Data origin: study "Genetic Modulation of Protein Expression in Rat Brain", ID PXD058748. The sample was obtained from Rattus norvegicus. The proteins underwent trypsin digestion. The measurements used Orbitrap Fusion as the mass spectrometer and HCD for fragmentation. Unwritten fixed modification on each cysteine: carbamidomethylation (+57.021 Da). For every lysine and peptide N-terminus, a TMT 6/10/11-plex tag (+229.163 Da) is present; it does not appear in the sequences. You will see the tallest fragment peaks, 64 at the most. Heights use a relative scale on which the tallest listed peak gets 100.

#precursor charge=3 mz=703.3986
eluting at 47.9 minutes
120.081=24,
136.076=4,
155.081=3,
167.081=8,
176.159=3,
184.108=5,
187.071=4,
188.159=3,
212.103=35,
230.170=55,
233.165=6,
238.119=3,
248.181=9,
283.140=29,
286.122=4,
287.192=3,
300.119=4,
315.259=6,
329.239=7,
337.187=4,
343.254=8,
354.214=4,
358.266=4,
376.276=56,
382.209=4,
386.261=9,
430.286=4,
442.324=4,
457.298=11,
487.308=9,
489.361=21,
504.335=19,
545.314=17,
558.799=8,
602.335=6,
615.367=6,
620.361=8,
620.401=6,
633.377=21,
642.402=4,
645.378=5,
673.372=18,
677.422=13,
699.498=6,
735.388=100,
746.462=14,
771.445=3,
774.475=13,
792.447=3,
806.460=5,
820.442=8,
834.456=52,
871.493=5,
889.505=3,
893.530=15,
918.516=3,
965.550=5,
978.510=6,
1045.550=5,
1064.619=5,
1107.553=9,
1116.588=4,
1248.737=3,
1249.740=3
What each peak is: 735.388 b5; 376.276 y1; 230.170 tag ion; 834.456 b6; 212.103 internal PN; 283.140 internal PNA; 120.081 imm. F; 633.377 y3; 504.335 y2; 893.530 y5; 746.462 y4; 457.298 b3; 386.261 b2; 487.308 y2-NH3; 620.361 b4; 615.367 y3-H2O; 806.460 a6; 1045.550 b8; 184.108 internal PN-CO; 136.076 imm. Y; 382.209 internal VPNA; 1116.588 b9; 358.266 a2; 287.192 b1
Proposed peptide: GVAYDVPNAVFLEQK 99%
PTMs: only the fixed ones | Residues the ladder does not order: P7-N8